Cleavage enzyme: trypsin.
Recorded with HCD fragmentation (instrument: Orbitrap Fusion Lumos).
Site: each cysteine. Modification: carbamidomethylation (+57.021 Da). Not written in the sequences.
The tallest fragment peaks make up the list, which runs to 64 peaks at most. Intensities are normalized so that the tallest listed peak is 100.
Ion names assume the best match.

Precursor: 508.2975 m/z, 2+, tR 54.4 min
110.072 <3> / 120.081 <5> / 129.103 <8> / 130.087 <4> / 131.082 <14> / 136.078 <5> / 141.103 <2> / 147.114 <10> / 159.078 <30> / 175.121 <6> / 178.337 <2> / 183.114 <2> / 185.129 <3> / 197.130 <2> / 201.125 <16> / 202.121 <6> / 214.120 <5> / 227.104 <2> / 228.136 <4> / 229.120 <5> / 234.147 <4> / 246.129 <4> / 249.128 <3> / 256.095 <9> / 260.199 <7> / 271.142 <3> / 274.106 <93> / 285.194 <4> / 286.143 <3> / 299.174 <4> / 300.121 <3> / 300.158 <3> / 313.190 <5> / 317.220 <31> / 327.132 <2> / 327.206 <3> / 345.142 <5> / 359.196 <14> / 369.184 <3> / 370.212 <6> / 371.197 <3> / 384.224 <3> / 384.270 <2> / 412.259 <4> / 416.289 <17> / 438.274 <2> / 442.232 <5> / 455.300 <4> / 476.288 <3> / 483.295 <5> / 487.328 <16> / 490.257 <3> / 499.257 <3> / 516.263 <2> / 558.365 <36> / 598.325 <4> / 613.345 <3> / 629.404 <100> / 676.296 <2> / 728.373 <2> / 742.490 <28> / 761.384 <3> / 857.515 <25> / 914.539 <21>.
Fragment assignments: 147.114 (y1 +K) | 260.199 (y2 +L) | 317.220 (y3 +G) | 416.289 (y4 +V) | 487.328 (y5 +A) | 558.365 (y6 +A) | 629.404 (y7 +A) | 742.490 (y8 +I) | 857.515 (y9 +D) | 914.539 (y10 +G) | 159.078 (b2 +TG) | 274.106 (b3 +D) | 129.103 (y1-H2O) | 130.087 (y1-NH3) | 256.095 (b3-H2O) | 369.184 (b4-H2O) | 131.082 (a2) | 185.129 (int IA) | 201.125 (int DI-CO) | 214.120 (int AAA) | 228.136 (int AVG) | 229.120 (int DI) | 286.143 (int GDI) | 299.174 (int AAVG) | 300.158 (int DIA) | 313.190 (int AAAV) | 327.206 (int IAAA) | 371.197 (int DIAA)
Top candidate: TGDIAAAVGLK (confidence 99%)
Formula: C44H78N12O15
Theoretical neutral mass: 1014.5710 Da
Precursor mass error: +9.3 ppm
Explained intensity: 79%
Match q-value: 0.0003
Precursor neutral mass: 1014.580 Da
Residues whose order the peaks leave open: none